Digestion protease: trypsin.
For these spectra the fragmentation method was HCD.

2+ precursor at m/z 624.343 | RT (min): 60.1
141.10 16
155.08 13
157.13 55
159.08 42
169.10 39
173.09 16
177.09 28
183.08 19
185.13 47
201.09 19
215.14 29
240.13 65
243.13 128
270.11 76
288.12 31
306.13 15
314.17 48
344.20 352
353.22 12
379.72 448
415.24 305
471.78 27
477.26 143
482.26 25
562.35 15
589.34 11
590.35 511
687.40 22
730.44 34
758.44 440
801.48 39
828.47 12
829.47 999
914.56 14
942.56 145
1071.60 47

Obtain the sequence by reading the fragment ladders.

The precursor's neutral mass is 1246.671 Da, given m/z 624.343 and charge 2+.

Series: b; read from: N-terminus; start: a proton (1.007):
b2 477.26: +476.25 = tentatively D + G, after taking off the terminal +304.21, order unknown
b3 590.35: +113.09 = L/I
b4 687.40: +97.05 = P
b5 758.44: +71.04 = A
b6 829.47: +71.03 = A
b7 942.56: +113.09 = L/I
b8 1071.60: +129.04 = E
Interval from the last b ion to the full peptide (MH+ less H2O): 158.07 = tentatively A + S, or G + T, order unknown

So far the sequence reads <476.25>LPAALE<158.07>, with masses in place of the unread parts. Leu and Ile weigh the same, so both are written L.

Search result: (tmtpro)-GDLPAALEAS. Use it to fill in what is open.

The gap of 476.25 is (tmtpro)-GD, calculated 476.256.
The gap of 158.07 is AS, calculated 158.069.
Calculated mass 1246.673 Da; observed 1246.671 Da.

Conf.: very high, 99%
Peaks accounted for:
* 177.09 = y2+
* 306.13 = y3+
* 477.26 = b2+
* 590.35 = b3+
* 687.40 = b4+
* 758.44 = b5+
* 829.47 = b6+
* 942.56 = b7+
* 1071.60 = b8+
* 159.08 = y2-H2O+
* 288.12 = y3-H2O+
* 562.35 = a3+
* 730.44 = a5+
* 801.48 = a6+
* 914.56 = a7+
* 141.10 = internal PA-CO
* 157.13 = internal AL-CO
* 169.10 = internal PA
* 173.09 = internal EA-CO
* 183.08 = internal EA-H2O
* 185.13 = internal AL
* 201.09 = internal EA
* 215.14 = internal LE-CO
* 240.13 = internal PAA
* 243.13 = internal LE
* 314.17 = internal ALE
* 353.22 = internal LPAA
* 482.26 = internal PAALE